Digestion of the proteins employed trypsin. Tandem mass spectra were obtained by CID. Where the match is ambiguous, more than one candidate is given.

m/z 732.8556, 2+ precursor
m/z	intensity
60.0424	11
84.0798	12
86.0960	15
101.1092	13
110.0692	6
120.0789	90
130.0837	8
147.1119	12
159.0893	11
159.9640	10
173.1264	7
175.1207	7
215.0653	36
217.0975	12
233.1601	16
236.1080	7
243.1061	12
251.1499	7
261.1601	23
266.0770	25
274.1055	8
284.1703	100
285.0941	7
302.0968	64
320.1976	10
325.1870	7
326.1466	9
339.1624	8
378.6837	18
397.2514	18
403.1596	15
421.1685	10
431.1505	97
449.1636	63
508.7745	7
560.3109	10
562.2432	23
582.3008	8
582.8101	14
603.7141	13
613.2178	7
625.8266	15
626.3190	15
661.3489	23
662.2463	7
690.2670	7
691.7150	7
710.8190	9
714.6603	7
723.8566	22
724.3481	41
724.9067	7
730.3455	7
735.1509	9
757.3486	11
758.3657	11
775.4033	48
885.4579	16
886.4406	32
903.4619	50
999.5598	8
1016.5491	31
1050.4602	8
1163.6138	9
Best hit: (fo)-DASFIQNTYLHK - 0.90
Modifications: formylation on the N-terminus | Calculated monoisotopic mass: 1463.7045 Da | Matched intensity: 72%
Explained peaks:
284.1703 → y2
431.1505 → b4-H2O
120.0789 → imm. F
302.0968 → b3
449.1636 → b4
903.4619 → y7
775.4033 → y6
724.3481 → precursor-NH3 2+
215.0653 → b2
886.4406 → y7-NH3
1016.5491 → y8
562.2432 → b5
661.3489 → y11 2+
261.1601 → int. FI
723.8566 → precursor-H2O 2+
397.2514 → y3
885.4579 → y7-H2O
625.8266 → y10 2+
86.0960 → imm. L/I
84.0798 → imm. K-NH3
243.1061 → int. QN
147.1119 → y1
421.1685 → a4
560.3109 → y4
1163.6138 → y9
130.0837 → y1-NH3
274.1055 → a3
251.1499 → int. LH
508.7745 → y8 2+
110.0692 → imm. H